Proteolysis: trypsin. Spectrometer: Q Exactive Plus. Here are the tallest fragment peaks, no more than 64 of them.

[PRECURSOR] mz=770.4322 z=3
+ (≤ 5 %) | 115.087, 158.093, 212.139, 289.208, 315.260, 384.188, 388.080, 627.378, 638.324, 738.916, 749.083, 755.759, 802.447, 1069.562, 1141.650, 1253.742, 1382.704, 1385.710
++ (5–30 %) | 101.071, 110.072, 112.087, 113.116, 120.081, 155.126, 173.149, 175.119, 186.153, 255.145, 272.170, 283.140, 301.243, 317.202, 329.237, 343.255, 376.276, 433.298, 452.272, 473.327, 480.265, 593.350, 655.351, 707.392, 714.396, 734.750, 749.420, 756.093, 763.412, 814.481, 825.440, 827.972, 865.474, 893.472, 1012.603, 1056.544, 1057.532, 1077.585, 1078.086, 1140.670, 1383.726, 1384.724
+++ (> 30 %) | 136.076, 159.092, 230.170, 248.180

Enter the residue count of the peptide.
The peptide is 15 residues long.

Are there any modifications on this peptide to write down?
Yes, the peptide has a TMT 6/10/11-plex tag on the N-terminus and a TMT 6/10/11-plex tag on K9.

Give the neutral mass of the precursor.
Computed: 2308.275 Da. Method: (m/z − 1.00728) × 3.

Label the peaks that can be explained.
101.071 imm(Q)
112.087 imm(R-NH3)
136.076 imm(Y)
158.093 y1-NH3
159.092 imm(W)
175.119 y1
230.170 cleaved tag
255.145 y2-NH3
272.170 y2
283.140 internal-PGQ
289.208 a1
317.202 b1
384.188 internal-PGQT
452.272 a2
480.265 b2
593.350 b3
627.378 y9++
638.324 y6-NH3
655.351 y6
707.392 b4
827.972 b9++
865.474 a5
893.472 b5
1012.603 y7
1056.544 b6
1140.670 y8
1253.742 y9

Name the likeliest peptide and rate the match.
[+229.1629]-SYLNWYLQK[+229.1629]PGQTPR
Confidence: 99%

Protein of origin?
Ig-like domain-containing protein (A0A8C0SLK7), residues 56 to 70; the same sequence is also encoded elsewhere (other genes: 2).

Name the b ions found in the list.
b1, b2, b3, b4, b5, b6 and b9.

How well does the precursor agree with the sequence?
By calculation the m/z is 770.4317, which means an error of +0.6 ppm.

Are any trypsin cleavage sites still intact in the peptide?
No, none.